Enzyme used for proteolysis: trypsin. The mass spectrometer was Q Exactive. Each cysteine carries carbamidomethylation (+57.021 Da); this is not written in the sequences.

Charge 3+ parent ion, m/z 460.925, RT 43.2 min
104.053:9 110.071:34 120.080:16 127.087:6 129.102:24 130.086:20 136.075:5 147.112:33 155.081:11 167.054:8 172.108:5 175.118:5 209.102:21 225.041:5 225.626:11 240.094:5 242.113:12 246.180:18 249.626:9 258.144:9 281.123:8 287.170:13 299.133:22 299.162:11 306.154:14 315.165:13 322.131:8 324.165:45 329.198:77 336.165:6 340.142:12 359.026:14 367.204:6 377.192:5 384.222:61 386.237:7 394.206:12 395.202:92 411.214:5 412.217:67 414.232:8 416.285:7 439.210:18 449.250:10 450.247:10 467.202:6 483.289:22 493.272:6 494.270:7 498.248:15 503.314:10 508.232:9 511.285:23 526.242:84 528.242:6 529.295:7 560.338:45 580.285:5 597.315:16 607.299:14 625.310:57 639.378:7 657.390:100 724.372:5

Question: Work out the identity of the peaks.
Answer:
| m/z | ion |
|---|---|
| 147.112 | y1 |
| 246.180 | y2 |
| 416.285 | y4 |
| 503.314 | y5 |
| 560.338 | y6 |
| 657.390 | y7 |
| 329.198 | y7²⁺ |
| 324.165 | b3 |
| 395.202 | b4 |
| 526.242 | b5 |
| 625.310 | b6 |
| 724.372 | b7 |
| 411.214 | b8²⁺ |
| 129.102 | y1-H2O |
| 130.086 | y1-NH3 |
| 639.378 | y7-H2O |
| 306.154 | b3-H2O |
| 377.192 | b4-H2O |
| 508.232 | b5-H2O |
| 607.299 | b6-H2O |
| 367.204 | a4 |
| 498.248 | a5 |
| 597.315 | a6 |
| 127.087 | internal-PG-CO |
| 155.081 | internal-PG |
| 209.102 | internal-HA |
| 242.113 | internal-PGS |
| 258.144 | internal-SGL |
| 299.133 | internal-PGSG |
| 315.165 | internal-GSGL |
| 340.142 | internal-HAM |
| 412.217 | internal-PGSGL |
| 439.210 | internal-VHAM |
| 511.285 | internal-PGSGLV |
| 104.053 | immonium M |
| 110.071 | immonium H |

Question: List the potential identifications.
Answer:
1. SVHAMVVPGSGLVK (confident, 99%)

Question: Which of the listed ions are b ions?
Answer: b3, b4, b5, b6, b7 and b8.

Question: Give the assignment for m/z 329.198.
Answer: The annotation at m/z 329.198 is y7²⁺, which stands for the last 7 residues (PGSGLVK), charge 2+.